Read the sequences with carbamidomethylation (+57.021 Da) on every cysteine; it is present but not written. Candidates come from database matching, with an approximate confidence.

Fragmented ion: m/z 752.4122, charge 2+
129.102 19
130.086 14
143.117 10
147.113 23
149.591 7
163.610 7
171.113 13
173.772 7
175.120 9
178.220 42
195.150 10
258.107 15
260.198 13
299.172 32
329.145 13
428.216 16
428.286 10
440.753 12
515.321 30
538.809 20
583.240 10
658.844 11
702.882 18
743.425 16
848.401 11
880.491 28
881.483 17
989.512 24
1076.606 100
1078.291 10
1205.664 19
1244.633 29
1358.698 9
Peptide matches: {"VAQEPVHLDSPAIK": "99%"}
Calculated mass: 1502.8093 Da; Precursor mass error: +0.4 ppm; Matched intensity: 78%; Cleavages seen: 10 of 13; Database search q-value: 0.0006; Neutral mass: 1502.810 Da; Termini: one end was not made by the enzyme
Fragment annotation:
y10	1076.606
b3	299.172
y5	515.321
b12	1244.633
y8	880.491
b9	989.512
y1	147.113
y10^2+	538.809
y1-H2O	129.102
y11	1205.664
y13^2+	702.882
y7	743.425
b4	428.216
internal-QE	258.107
y1-NH3	130.086
y2	260.198
internal-AQE	329.145
b2	171.113
y8^2+	440.753
y12-NH3^2+	658.844
a2	143.117
y4	428.286

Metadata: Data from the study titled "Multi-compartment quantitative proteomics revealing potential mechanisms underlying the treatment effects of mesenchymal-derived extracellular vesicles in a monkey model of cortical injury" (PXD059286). Source species: Macaca mulatta. Conditions of this sample: material: depleted plasma; health: cortical injury of primary motor cortex; time: 14 days after injury (before second infusion). Protein digestion was performed with trypsin. Recorded with HCD fragmentation (instrument: Orbitrap Fusion Lumos).